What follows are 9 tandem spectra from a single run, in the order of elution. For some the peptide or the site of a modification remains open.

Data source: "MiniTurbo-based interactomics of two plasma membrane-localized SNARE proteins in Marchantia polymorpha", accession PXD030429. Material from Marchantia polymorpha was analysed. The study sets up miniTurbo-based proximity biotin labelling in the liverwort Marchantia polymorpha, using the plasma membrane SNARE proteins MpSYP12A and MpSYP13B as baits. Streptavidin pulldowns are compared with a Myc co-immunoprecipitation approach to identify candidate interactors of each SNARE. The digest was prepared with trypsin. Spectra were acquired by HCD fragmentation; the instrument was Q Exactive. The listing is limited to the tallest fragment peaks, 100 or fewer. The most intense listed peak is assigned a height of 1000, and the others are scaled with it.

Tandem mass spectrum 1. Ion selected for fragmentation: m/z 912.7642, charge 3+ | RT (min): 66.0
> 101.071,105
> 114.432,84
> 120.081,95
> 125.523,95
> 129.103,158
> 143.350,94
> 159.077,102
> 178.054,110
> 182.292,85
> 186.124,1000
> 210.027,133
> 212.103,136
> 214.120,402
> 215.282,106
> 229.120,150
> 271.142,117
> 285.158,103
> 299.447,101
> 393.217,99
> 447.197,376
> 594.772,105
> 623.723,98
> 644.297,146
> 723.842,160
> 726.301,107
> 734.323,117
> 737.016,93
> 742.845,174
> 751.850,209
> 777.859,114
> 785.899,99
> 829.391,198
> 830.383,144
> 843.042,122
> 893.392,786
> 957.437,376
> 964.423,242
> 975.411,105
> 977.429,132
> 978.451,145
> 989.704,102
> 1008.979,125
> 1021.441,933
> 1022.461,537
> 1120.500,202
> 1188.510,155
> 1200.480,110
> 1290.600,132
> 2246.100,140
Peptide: NVGSFDKNDPNVGTGLVGAPAC[+57.0215]GDVM[+15.9949]K with an M+1 precursor [fairly confident]
Explained intensity: 60%
Bonds covered: 12 of 26
What each peak is:
120.081: immonium F
129.103: y1-H2O+
159.077: int(GT)
186.124: a2+
212.103: int(PN)
214.120: b2+
271.142: b3+
393.217: y3+
447.197: y8++
594.772: b11++
644.297: b12++
742.845: b15-H2O++
751.850: b15++
829.391: y8-CH4SO+
893.392: y8+
964.423: y9+
977.429: b9+
1021.441: y10+
1120.500: y11+
1188.510: b11+
1290.600: y13+

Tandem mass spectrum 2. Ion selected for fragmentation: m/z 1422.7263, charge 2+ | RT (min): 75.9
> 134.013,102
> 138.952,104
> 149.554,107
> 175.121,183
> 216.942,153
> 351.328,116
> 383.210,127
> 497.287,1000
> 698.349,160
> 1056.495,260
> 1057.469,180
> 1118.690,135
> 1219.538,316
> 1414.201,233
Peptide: VINEQNISESKVALVYGQMNEPPGAR with an M+1 precursor [tentative]
What each peak is:
175.121: y1+
383.210: y4-NH3+
497.287: y5+
698.349: b6+
1056.495: y10+

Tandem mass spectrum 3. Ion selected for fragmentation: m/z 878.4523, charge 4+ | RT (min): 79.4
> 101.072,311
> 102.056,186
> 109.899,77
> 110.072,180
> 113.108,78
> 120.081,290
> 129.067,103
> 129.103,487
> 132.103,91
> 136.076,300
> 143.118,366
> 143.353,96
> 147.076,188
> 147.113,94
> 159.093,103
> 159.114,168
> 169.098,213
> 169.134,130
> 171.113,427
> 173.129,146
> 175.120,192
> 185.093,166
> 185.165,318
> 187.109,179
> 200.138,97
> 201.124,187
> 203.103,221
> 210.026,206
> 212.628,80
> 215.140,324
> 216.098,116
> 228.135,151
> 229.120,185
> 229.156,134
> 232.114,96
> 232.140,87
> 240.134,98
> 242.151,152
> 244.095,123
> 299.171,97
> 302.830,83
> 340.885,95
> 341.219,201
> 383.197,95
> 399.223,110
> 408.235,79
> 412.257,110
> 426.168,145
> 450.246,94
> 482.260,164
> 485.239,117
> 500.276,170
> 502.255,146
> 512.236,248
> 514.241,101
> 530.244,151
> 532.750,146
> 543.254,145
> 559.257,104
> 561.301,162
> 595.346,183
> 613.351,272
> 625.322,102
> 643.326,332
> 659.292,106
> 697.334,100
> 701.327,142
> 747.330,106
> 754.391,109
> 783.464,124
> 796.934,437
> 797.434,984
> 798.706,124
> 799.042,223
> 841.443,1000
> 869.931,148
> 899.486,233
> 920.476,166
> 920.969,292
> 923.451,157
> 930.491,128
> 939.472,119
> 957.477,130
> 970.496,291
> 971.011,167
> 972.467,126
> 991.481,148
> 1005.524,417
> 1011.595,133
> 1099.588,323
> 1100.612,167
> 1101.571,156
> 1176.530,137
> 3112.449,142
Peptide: SVDDLITNVGSGGGGAVAVSAPSAGGAAAPAAVEKVEEK with an M+2 precursor [fairly confident]
Explained intensity: 33%
Bonds covered: 10 of 38
What each peak is:
102.056: immonium E
129.103: y1-H2O+
147.113: y1+
159.114: a2+
169.098: b2-H2O+
187.109: b2+
203.103: y3++
216.098: int(SAG)
228.135: int(GAV)
240.134: int(AAP)
242.151: int(AVA)
299.171: int(GAVA)
341.219: int(AVAV)
512.236: b5-H2O+
530.244: b5+
561.301: y18+++
625.322: b6-H2O+
643.326: b6+
841.443: y18++
920.476: y20++
920.969: y20++ iso1
939.472: b9-H2O+
957.477: b9+
1005.524: y22++
1099.588: y10+

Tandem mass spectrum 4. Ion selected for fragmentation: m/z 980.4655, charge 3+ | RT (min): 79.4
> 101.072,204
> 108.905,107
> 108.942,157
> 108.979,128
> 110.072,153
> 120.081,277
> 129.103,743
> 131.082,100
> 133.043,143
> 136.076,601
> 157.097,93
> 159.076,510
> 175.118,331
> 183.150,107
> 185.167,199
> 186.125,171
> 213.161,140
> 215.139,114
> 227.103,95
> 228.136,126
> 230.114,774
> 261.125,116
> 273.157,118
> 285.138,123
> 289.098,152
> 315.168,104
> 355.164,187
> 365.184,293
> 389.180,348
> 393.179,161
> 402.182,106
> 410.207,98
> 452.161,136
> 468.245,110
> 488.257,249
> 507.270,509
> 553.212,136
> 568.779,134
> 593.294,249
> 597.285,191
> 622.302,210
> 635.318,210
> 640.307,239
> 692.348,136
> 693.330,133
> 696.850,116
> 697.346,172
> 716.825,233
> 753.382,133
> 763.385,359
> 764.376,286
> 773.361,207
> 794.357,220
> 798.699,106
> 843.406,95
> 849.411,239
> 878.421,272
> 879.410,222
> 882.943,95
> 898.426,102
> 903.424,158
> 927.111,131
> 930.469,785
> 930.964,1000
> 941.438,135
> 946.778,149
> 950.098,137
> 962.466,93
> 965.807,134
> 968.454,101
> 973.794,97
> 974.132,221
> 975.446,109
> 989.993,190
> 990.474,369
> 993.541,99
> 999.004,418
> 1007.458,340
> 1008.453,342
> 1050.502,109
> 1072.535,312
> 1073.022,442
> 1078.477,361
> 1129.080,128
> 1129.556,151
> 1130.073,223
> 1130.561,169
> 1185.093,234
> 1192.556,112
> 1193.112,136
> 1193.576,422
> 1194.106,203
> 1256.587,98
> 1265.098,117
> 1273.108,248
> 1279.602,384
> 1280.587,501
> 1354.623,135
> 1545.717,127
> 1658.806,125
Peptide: TGAYC[+57.0215]QLFHPEQLISGKEDAANNFAR with an M+2 precursor [fairly confident]
Explained intensity: 61%
Bonds covered: 19 of 25
What each peak is:
101.072: immonium Q
110.072: immonium H
120.081: immonium F
131.082: a2+
133.043: immonium C(cam)
136.076: immonium Y
159.076: b2+
175.118: y1+
186.125: int(GK)
227.103: int(PE)
230.114: b3+
273.157: int(SGK)
285.138: int(FH)
289.098: int(C[+57.0215]Q)
315.168: int(GKE)
355.164: int(PEQ)
365.184: a4+
393.179: b4+
402.182: int(C[+57.0215]QL)
452.161: int(YC[+57.0215]Q)
468.245: int(PEQL)
507.270: y4+
553.212: b5+
640.307: y12++
692.348: y6+
696.850: y13++
697.346: y13++ iso1
716.825: b12++
753.382: y14++
763.385: y7+
773.361: b13++
794.357: b7+
878.421: y8+
927.111: y24+++
930.469: y17++
930.964: y17++ iso1
973.794: precursor-H2O+++
974.132: precursor-NH3+++
989.993: y18-H2O++
990.474: y18-NH3++
999.004: y18++
1007.458: y9+
1008.453: y9+ iso1
1072.535: y19++
1078.477: b9+
1129.080: y20++
1192.556: y11+
1193.112: y21++
1273.108: b23++
1279.602: y12+
1354.623: y23++
1545.717: b13+
1658.806: b14+

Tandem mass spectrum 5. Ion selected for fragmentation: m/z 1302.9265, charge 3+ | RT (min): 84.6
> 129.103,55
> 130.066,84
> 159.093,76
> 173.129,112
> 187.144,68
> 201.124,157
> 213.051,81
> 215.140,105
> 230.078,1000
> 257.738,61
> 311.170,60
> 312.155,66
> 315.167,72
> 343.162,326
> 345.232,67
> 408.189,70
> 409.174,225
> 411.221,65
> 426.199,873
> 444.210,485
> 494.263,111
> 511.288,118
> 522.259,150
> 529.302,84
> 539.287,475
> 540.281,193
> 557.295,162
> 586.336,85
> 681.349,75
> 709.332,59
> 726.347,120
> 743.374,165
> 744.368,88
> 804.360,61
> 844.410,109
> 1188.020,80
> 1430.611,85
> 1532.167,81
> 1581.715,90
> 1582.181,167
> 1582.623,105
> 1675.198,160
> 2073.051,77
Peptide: DNLTLWTSDLQEDGGEDQPKGDDAVRAEEGEVESIS with an M+2 precursor [tentative]
What each peak is:
159.093: immonium W
187.144: int(LT-CO)
201.124: y2-H2O+
213.051: b2-NH3+
215.140: int(LT)
230.078: b2+
315.167: a3+
343.162: b3+
426.199: b4-H2O+
444.210: b4+
529.302: a5+
539.287: b5-H2O+
557.295: b5+
726.347: b6-NH3+
743.374: b6+

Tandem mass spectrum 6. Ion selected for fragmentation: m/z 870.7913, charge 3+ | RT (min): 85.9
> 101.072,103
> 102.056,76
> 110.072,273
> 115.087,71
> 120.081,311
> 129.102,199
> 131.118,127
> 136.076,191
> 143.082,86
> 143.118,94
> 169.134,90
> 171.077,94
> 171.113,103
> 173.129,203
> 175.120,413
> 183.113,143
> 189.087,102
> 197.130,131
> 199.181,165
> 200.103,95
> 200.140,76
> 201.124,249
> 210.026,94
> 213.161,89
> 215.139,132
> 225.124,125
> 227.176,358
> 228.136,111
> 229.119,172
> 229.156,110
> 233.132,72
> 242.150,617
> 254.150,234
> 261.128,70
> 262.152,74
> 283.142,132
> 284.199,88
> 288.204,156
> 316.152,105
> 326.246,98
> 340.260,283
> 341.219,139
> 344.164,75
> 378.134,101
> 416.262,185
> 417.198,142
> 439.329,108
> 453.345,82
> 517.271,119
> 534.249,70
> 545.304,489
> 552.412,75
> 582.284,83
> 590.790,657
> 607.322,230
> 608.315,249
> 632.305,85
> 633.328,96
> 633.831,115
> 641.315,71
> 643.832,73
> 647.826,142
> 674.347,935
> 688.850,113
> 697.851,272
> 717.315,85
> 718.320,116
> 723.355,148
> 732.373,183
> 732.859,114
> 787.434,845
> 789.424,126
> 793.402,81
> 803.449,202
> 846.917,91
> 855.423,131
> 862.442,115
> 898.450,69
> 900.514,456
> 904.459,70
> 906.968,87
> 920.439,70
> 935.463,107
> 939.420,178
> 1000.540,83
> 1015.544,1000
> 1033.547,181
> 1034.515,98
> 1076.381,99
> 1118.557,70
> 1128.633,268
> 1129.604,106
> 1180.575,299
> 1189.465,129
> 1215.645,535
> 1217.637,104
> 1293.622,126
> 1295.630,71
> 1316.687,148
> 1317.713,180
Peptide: IQVEHPVTEM[+15.9949]ITSIDLIEEQIR with an M+1 precursor [confident]
Explained intensity: 66%
Bonds covered: 16 of 21
What each peak is:
101.072: immonium Q
102.056: immonium E
110.072: immonium H
169.134: int(PV-CO)
171.077: int(TS-H2O)
173.129: int(VT-CO)
175.120: y1+
183.113: int(VT-H2O)
189.087: int(TS)
197.130: int(PV)
199.181: int(LI-CO)
200.140: int(QV-CO)
201.124: int(VT)
215.139: int(IT)
225.124: b2-NH3+
227.176: int(LI)
228.136: int(QV)
229.119: int(VE)
233.132: int(M[+15.9949]I-CO)
242.150: b2+
261.128: int(M[+15.9949]I)
288.204: y2+
316.152: int(SID)
341.219: b3+
378.134: int(TEM[+15.9949])
416.262: y3+
417.198: int(TSID)
517.271: b9++
545.304: y4+
582.284: b10-NH3++
590.790: b10++
607.322: b5+
674.347: y5+
688.850: b12-H2O++
697.851: b12++
732.373: b13-H2O++
732.859: b13-NH3++
787.434: y6+
803.449: b7+
846.917: b15-NH3++
855.423: b15++
900.514: y7+
1015.544: y8+
1033.547: b9+
1128.633: y9+
1180.575: b10+
1215.645: y10+

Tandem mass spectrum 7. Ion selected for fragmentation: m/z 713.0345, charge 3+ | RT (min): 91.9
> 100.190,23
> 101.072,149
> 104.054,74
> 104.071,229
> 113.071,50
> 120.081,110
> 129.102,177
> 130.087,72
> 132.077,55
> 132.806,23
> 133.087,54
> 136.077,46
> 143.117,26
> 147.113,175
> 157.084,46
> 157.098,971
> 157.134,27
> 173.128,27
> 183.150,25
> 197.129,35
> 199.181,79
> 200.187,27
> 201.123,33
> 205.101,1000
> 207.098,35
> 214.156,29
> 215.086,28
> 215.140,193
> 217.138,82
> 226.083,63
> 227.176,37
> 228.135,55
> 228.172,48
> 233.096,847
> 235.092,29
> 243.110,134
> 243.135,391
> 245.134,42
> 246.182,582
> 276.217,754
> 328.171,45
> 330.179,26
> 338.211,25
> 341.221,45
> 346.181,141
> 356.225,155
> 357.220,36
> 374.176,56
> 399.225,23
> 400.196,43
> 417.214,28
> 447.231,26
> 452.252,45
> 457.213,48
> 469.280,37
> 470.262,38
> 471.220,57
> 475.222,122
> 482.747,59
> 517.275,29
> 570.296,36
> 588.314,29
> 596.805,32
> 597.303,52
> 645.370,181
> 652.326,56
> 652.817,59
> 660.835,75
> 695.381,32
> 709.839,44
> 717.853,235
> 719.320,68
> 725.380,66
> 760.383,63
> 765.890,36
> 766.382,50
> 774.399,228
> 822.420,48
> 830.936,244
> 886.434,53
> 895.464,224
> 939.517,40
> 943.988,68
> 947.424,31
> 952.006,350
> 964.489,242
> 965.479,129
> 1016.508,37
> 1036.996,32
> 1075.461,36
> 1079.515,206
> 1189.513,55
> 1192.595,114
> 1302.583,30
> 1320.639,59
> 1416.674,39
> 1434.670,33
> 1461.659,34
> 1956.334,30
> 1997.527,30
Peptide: TMLELLNQLDGFDARGDVK with an M+2 precursor [confident]
Explained intensity: 66%
Bonds covered: 13 of 18
What each peak is:
101.072: immonium Q
104.054: immonium M
120.081: immonium F
129.102: y1-H2O+
130.087: y1-NH3+
147.113: y1+
199.181: int(LL-CO)
200.187: int(LL-CO) iso1
205.101: a2+
215.086: b2-H2O+
215.140: int(LE-CO)
217.138: int(ML-CO)
227.176: int(LL)
228.135: int(LN)
228.172: y2-H2O+
233.096: b2+
243.110: int(NQ)
243.135: int(LE)
245.134: int(ML)
246.182: y2+
328.171: b3-H2O+
341.221: int(LLN)
346.181: b3+
374.176: int(MLE)
400.196: int(DARG)
447.231: a4+
457.213: b4-H2O+
469.280: int(LLNQ)
470.262: int(ELLN)
471.220: int(NQLD)
475.222: b4+
482.747: y9++
570.296: b5-H2O+
588.314: b5+
596.805: y11++
597.303: y11++ iso1
645.370: y6+
652.326: y12-NH3++
660.835: y12++
717.853: y13++
760.383: y7+
765.890: y14-NH3++
774.399: y14++
822.420: y15-NH3++
830.936: y15++
895.464: y16++
952.006: y17++
964.489: y9+
1079.515: y10+
1192.595: y11+
1320.639: y12+
1416.674: y13-H2O+

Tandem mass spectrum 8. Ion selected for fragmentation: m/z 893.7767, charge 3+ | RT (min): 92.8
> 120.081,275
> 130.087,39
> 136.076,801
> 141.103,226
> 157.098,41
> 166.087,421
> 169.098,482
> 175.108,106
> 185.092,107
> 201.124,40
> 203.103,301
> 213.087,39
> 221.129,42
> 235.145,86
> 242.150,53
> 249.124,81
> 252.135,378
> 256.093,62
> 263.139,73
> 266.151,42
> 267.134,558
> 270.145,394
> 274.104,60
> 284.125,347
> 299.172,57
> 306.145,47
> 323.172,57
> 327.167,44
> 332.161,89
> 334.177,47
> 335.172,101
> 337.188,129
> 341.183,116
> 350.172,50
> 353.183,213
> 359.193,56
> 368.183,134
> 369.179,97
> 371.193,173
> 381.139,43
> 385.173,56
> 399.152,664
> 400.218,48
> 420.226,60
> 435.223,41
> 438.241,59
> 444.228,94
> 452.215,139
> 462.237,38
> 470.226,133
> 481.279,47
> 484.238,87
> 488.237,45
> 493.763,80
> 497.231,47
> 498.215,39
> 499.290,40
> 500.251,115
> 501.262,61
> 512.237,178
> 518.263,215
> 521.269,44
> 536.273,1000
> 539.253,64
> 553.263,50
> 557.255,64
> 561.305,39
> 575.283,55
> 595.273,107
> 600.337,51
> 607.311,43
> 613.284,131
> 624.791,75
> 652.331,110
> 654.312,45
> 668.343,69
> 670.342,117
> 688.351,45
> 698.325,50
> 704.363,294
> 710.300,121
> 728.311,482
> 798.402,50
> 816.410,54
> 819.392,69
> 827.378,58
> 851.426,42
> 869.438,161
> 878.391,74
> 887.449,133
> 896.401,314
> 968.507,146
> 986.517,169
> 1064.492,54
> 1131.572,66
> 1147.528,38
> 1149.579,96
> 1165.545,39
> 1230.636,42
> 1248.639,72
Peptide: EGSITSIQAVYVPADDLTDPAPATTF [confident]
Precursor error: +4.5 ppm
Explained intensity: 73%
Bonds covered: 15 of 25
What each peak is:
120.081: immonium F
136.076: immonium Y
141.103: int(PA-CO)
166.087: y1+
169.098: int(PA)
175.108: int(TT-CO)
185.092: int(DP-CO)
201.124: int(SI)
203.103: int(TT)
213.087: int(DP)
235.145: int(VY-CO)
242.150: int(IQ)
249.124: y2-H2O+
252.135: int(PAT-H2O)
256.093: b3-H2O+
263.139: int(VY)
266.151: int(PAP)
267.134: y2+
270.145: int(PAT)
274.104: b3+
284.125: int(PAD)
299.172: int(QAV)
334.177: int(AVY)
337.188: int(PAPA)
341.183: int(APAT)
350.172: y3-H2O+
359.193: int(GSIT)
368.183: y3+
369.179: b4-H2O+
371.193: int(PATT)
385.173: int(TDPA)
399.152: int(PADD)
400.218: int(SIQA)
462.237: int(QAVY)
470.226: b5-H2O+
488.237: b5+
512.237: int(PADDL)
518.263: y5-H2O+
536.273: y5+
557.255: b6-H2O+
607.311: y6+
613.284: int(PADDLT)
670.342: b7-H2O+
688.351: b7+
704.363: y7+
798.402: b8-H2O+
816.410: b8+
819.392: y8+
869.438: b9-H2O+
887.449: b9+
968.507: b10-H2O+
986.517: b10+
1131.572: b11-H2O+
1149.579: b11+
1230.636: b12-H2O+
1248.639: b12+

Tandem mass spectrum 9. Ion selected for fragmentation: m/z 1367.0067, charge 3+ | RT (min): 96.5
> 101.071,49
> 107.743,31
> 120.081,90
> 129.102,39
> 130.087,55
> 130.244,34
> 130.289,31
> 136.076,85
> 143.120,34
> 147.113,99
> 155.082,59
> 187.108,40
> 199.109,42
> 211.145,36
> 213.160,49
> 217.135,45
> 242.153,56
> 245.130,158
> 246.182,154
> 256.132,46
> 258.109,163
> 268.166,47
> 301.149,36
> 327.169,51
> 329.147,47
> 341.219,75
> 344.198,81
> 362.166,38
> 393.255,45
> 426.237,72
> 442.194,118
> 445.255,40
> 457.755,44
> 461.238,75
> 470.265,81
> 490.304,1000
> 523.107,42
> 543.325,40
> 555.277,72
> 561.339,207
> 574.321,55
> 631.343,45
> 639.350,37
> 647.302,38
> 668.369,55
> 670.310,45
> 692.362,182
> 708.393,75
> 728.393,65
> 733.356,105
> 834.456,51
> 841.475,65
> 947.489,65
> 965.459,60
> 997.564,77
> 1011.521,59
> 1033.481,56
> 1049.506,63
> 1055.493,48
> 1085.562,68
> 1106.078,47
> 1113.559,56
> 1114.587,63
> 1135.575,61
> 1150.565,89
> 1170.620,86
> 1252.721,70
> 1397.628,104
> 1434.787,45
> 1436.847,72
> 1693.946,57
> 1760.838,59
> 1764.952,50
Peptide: GPIPTYVIGVNEELYDPSEQIISNASC[+57.0215]TTNC[+57.0215]LAPFVK with an M+2 precursor [fairly confident]
Explained intensity: 46%
Bonds covered: 11 of 36
What each peak is:
101.071: immonium Q
120.081: immonium F
129.102: y1-H2O+
130.087: y1-NH3+
136.076: immonium Y
147.113: y1+
155.082: b2+
246.182: y2+
268.166: b3+
344.198: int(PFV)
393.255: y3+
442.194: int(PSEQ)
461.238: int(PTYV)
490.304: y4+
555.277: int(PSEQI)
561.339: y5+
574.321: int(PTYVI)
631.343: int(PTYVIG)
647.302: y11-NH3++
728.393: b7+
834.456: y7+
841.475: b8+
997.564: b10+